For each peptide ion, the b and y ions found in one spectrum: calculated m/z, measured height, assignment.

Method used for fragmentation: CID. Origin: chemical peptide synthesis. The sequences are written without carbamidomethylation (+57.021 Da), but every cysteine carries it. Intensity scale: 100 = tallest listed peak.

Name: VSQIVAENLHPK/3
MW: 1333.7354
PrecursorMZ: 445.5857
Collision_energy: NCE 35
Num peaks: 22
147.113 2 y(1)
187.108 16 b(2)
244.166 11 y(2)
304.679 3 y(5)++
315.166 6 b(3)
369.201 4 y(6)++
381.224 7 y(3)
404.719 12 y(7)++
428.250 18 b(4)
454.253 12 y(8)++
494.309 6 y(4)
510.795 39 y(9)++
527.319 8 b(5)
546.296 7 b(10)++
574.825 92 y(10)++
594.822 6 b(11)++
598.356 9 b(6)
608.352 8 y(5)
618.341 100 y(11)++
737.394 4 y(6)
808.431 9 y(7)
907.500 3 y(8)

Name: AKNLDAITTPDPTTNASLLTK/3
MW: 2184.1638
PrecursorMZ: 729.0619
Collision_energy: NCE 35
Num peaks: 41
248.160 2 y(2)
314.182 3 b(3)
361.245 3 y(3)
414.235 3 b(8)++
424.248 2 y(8)++
427.266 4 b(4)
464.759 3 b(9)++
474.329 3 y(4)
513.285 1 b(10)++
523.298 68 y(10)++
542.293 7 b(5)
561.361 9 y(5)
570.798 17 b(11)++
580.812 2 y(11)++
613.330 19 b(6)
619.325 2 b(12)++
629.338 100 y(12)++
632.398 6 y(6)
669.849 5 b(13)++
679.862 48 y(13)++
720.372 35 b(14)++
746.441 15 y(7)
777.394 5 b(15)++
786.928 11 y(15)++
812.912 8 b(16)++
822.446 5 y(16)++
827.462 20 b(8)
847.488 8 y(8)
856.429 4 b(17)++
879.960 5 y(17)++
912.971 6 b(18)++
928.510 66 b(9)
948.536 5 y(9)
969.513 11 b(19)++
993.523 2 y(19)++
1020.036 4 b(20)++
1025.563 2 b(10)
1045.589 32 y(10)
1140.589 28 b(11)
1160.616 3 y(11)
1257.668 19 y(12)

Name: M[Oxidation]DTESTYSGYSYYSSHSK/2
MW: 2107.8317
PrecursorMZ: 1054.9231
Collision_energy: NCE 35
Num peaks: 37
364.117 4 b(3)
371.204 5 y(3)
458.236 19 y(4)
493.160 9 b(4)
545.268 25 y(5)
580.192 7 b(5)
589.759 7 y(10)++
633.275 2 y(11)++
681.240 3 b(6)
708.331 40 y(6)
714.807 1 y(12)++
765.331 5 y(13)++
808.847 13 y(14)++
844.303 10 b(7)
871.394 26 y(7)
873.368 6 y(15)++
923.892 74 y(16)++
931.335 6 b(8)
938.354 3 b(16)++
958.427 60 y(8)
981.405 4 y(17)++
981.870 11 b(17)++
988.356 2 b(9)
1121.490 20 y(9)
1151.420 10 b(10)
1178.511 52 y(10)
1238.452 4 b(11)
1265.543 100 y(11)
1401.515 3 b(12)
1428.607 52 y(12)
1529.654 28 y(13)
1564.578 6 b(13)
1616.686 33 y(14)
1651.610 2 b(14)
1745.729 8 y(15)
1846.777 3 y(16)
1875.701 4 b(16)

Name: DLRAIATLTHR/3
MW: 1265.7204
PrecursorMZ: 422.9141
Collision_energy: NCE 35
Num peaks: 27
156.593 3 y(2)++
175.119 10 y(1)
207.116 24 y(3)++
229.118 3 b(2)
263.658 15 y(4)++
285.174 3 b(5)++
312.178 23 y(2)
314.182 24 y(5)++
320.692 4 b(6)++
349.701 11 y(6)++
371.216 15 b(7)++
385.219 100 b(3)
406.243 10 y(7)++
413.226 84 y(3)
456.257 7 b(4)
478.282 8 b(9)++
519.812 4 y(9)++
526.310 38 y(4)
546.812 7 b(10)++
569.341 20 b(5)
576.354 15 y(10)++
627.357 18 y(5)
640.378 29 b(6)
698.394 9 y(6)
741.425 28 b(7)
854.509 5 b(8)
955.557 1 b(9)

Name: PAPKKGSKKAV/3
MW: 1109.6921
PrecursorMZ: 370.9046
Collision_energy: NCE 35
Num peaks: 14
169.097 11 b(2)
189.123 1 y(2)
223.160 4 y(4)++
261.674 6 b(5)++
295.187 3 y(6)++
317.218 1 y(3)
359.235 8 y(7)++
423.282 17 y(8)++
461.795 5 b(9)++
471.808 100 y(9)++
497.314 5 b(10)++
507.327 16 y(10)++
589.367 5 y(6)
717.462 4 y(7)

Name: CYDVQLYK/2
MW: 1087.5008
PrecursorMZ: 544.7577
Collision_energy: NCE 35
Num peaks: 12
310.176 19 y(2)
324.101 17 b(2)
423.260 14 y(3)
439.128 17 b(3)
538.197 4 b(4)
551.319 10 y(4)
650.387 22 y(5)
666.255 4 b(5)
765.414 100 y(6)
779.339 10 b(6)
928.477 6 y(7)
942.403 9 b(7)

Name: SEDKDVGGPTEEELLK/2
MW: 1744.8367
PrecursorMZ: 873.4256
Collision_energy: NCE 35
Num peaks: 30
260.197 1 y(2)
332.109 3 b(3)
373.281 3 y(3)
460.204 4 b(4)
502.324 5 y(4)
558.246 2 b(11)++
575.231 20 b(5)
631.366 7 y(5)
674.299 33 b(6)
687.289 2 b(13)++
707.875 26 y(13)++
731.321 9 b(7)
743.831 2 b(14)++
760.409 3 y(6)
765.388 43 y(14)++
788.342 8 b(8)
800.373 2 b(15)++
829.910 3 y(15)++
861.456 1 y(7)
958.509 17 y(8)
986.443 2 b(10)
1015.531 29 y(9)
1072.552 100 y(10)
1115.485 7 b(11)
1171.620 34 y(11)
1244.528 5 b(12)
1286.647 32 y(12)
1373.570 5 b(13)
1486.654 7 b(14)
1599.738 8 b(15)

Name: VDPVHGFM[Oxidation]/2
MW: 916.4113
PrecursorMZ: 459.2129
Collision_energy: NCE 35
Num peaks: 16
166.053 13 y(1)
215.103 18 b(2)
312.155 2 b(3)
313.122 2 y(2)
352.165 100 y(6)++
370.143 6 y(3)
376.690 3 b(7)++
409.679 6 y(7)++
411.224 2 b(4)
507.202 3 y(4)
548.283 5 b(5)
605.304 5 b(6)
606.270 9 y(5)
703.323 53 y(6)
752.373 20 b(7)
818.350 6 y(7)

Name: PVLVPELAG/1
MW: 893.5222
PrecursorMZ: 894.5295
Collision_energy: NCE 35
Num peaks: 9
310.213 6 b(3)
409.281 16 b(4)
486.256 100 y(5)
506.334 1 b(5)
585.324 9 y(6)
635.376 9 b(6)
698.408 6 y(7)
748.460 63 b(7)
819.497 93 b(8)

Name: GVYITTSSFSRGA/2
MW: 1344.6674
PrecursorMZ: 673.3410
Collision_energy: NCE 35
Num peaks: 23
303.178 39 y(3)
320.160 28 b(3)
390.210 24 y(4)
433.245 22 b(4)
457.222 2 y(9)++
513.764 6 y(10)++
534.292 30 b(5)
537.278 32 y(5)
595.296 45 y(11)++
600.306 7 b(11)++
624.310 50 y(6)
628.817 7 b(12)++
635.340 27 b(6)
644.830 8 y(12)++
711.342 51 y(7)
722.372 15 b(7)
809.404 11 b(8)
812.390 55 y(8)
913.437 100 y(9)
956.472 8 b(9)
1026.521 24 y(10)
1043.504 17 b(10)
1189.585 4 y(11)

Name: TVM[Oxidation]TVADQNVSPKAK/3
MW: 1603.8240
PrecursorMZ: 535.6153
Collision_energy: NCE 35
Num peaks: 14
173.626 7 y(3)++
201.123 7 b(2)
348.159 2 b(3)
436.253 4 y(8)++
443.298 2 y(4)
449.206 1 b(4)
493.767 3 y(9)++
529.285 16 y(10)++
530.330 4 y(5)
548.275 1 b(5)
578.820 5 y(11)++
629.398 21 y(6)
694.348 13 b(13)++
702.861 100 y(13)++

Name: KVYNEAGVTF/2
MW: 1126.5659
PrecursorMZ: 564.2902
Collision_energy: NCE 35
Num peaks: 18
166.086 8 y(1)
228.171 2 b(2)
267.134 62 y(2)
366.202 1 y(3)
391.234 6 b(3)
423.224 5 y(4)
431.227 3 b(8)++
481.751 39 b(9)++
494.261 6 y(5)
505.277 8 b(4)
623.304 3 y(6)
634.320 7 b(5)
705.357 11 b(6)
737.346 5 y(7)
762.378 5 b(7)
861.446 100 b(8)
900.410 3 y(8)
962.494 34 b(9)